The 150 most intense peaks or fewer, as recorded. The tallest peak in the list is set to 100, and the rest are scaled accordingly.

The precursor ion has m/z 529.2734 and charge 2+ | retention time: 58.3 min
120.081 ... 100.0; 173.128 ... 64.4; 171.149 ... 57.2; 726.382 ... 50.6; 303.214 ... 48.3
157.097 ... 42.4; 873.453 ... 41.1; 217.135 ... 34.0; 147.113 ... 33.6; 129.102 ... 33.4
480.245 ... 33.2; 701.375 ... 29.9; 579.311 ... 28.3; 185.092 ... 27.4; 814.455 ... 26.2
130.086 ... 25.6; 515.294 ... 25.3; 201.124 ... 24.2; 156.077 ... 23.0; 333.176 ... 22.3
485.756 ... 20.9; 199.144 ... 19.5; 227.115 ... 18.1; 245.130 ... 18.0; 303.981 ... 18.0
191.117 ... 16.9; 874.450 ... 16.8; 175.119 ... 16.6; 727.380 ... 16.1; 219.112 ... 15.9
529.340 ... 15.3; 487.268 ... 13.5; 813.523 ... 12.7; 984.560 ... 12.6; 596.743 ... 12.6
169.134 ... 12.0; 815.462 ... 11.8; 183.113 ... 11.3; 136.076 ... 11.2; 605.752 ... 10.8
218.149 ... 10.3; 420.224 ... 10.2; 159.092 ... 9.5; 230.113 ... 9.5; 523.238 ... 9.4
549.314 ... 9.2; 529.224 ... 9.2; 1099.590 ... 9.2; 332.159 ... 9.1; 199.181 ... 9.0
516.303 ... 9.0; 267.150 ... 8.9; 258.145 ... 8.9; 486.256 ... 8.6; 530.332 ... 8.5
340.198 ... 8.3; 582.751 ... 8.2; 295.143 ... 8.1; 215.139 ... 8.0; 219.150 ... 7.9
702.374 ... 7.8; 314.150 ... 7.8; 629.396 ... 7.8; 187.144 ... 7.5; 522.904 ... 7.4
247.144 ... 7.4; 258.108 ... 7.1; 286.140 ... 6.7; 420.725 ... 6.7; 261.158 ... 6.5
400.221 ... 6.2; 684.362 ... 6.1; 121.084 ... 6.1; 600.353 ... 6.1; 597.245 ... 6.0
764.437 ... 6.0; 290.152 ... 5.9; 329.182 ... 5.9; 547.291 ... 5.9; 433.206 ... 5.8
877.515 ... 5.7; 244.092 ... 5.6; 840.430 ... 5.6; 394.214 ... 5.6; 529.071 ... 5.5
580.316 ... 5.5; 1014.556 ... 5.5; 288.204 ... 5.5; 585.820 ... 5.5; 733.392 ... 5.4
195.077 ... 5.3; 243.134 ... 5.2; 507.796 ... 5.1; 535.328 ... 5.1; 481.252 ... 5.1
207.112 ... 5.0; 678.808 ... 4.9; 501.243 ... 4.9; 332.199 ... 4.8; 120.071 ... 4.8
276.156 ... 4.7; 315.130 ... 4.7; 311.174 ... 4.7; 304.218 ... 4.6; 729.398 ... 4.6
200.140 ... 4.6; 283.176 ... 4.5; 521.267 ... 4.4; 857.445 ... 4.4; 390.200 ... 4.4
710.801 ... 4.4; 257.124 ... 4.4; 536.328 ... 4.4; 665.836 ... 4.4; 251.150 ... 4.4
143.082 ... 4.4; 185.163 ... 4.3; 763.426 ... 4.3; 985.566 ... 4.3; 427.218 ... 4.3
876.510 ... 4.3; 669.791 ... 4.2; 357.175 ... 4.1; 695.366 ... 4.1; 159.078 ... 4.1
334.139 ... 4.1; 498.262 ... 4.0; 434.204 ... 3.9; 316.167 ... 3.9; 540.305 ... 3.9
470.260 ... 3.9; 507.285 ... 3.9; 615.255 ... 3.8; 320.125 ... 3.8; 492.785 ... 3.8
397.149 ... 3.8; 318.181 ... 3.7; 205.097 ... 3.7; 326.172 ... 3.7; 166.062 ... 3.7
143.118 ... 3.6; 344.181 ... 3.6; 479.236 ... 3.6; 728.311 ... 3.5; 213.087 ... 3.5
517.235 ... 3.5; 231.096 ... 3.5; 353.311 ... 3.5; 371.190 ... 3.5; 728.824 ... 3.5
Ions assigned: 147.113 y1, 276.156 y2, 333.176 y3, 480.245 y4, 579.311 y5, 726.382 y6, 873.453 y7, 485.756 y8++, 185.092 b2, 332.159 b3, 129.102 y1-H2O, 130.086 y1-NH3, 258.145 y2-H2O, 314.150 b3-H2O, 157.097 a2, 334.139 int. FGE, 394.214 int. FFV, 433.206 int. VFGE, 120.081 Imm-F, 121.084 Imm-F 13C, 481.252 y4 13C, 486.256 y8++ 13C, 580.316 y5 13C, 727.380 y6 13C, 874.450 y7 13C
Putative peptide: SPFFVFGEK
Certainty: confident, 99%
Elemental formula: C53H72N10O13 | Calculated mass: 1056.5280 Da | Source protein: ATP-dependent RNA helicase A (DHX9, Q08211) | Protein's organism: Homo sapiens | Peptide ends: one end was not made by the enzyme | Residues the ladder does not order: none

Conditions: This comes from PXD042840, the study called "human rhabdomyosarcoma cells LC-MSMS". The sample was obtained from Homo sapiens. Experimental condition: strain: RD cell line; EV-A71 strain H; material: cells; medium: DMEM with 2% FBS; treatment: EV-A71 infection + Pien Tze Huang; dose: 20 µg/mL Pien Tze Huang; MOI 0.01; time: 24 h. Proteins were cut into peptides with trypsin. Fragmentation by HCD; spectra measured on Q Exactive HF.